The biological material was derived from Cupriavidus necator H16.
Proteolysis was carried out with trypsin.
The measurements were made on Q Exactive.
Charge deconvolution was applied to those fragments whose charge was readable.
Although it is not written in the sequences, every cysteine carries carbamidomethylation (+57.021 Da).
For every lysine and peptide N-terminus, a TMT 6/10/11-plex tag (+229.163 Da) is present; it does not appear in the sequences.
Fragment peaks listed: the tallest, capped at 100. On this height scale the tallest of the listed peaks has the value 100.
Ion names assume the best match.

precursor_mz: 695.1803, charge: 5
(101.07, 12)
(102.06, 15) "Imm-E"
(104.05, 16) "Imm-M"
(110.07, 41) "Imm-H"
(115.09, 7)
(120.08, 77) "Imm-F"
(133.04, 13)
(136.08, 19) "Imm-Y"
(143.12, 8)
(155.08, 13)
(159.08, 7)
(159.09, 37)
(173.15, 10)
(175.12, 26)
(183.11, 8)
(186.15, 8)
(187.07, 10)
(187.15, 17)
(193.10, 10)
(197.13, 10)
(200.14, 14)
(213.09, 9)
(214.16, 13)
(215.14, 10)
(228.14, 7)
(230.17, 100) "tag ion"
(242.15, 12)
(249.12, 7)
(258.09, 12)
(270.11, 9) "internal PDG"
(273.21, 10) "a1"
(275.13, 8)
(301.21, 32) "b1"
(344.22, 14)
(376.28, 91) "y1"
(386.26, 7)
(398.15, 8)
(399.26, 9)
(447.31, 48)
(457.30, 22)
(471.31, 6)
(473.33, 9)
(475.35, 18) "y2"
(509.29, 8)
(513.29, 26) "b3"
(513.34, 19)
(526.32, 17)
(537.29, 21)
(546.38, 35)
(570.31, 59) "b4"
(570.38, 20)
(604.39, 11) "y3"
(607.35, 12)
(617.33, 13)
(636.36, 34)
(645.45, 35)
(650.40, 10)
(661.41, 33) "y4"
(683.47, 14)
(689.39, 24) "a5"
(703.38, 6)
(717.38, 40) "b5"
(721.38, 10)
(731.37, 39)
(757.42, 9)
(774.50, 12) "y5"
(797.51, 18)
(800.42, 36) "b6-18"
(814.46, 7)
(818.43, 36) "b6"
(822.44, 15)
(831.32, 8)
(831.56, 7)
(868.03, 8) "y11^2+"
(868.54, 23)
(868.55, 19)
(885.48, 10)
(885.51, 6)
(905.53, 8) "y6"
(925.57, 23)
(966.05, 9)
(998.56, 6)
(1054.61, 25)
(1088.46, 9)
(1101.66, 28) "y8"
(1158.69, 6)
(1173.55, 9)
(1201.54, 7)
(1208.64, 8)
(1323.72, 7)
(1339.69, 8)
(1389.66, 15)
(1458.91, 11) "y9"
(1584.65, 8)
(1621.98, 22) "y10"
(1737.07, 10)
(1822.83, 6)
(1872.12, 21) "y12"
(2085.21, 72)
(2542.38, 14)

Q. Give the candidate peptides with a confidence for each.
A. APDGFTLTMGENHHLYKPVMIGEVK (99%)

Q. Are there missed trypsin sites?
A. It has none.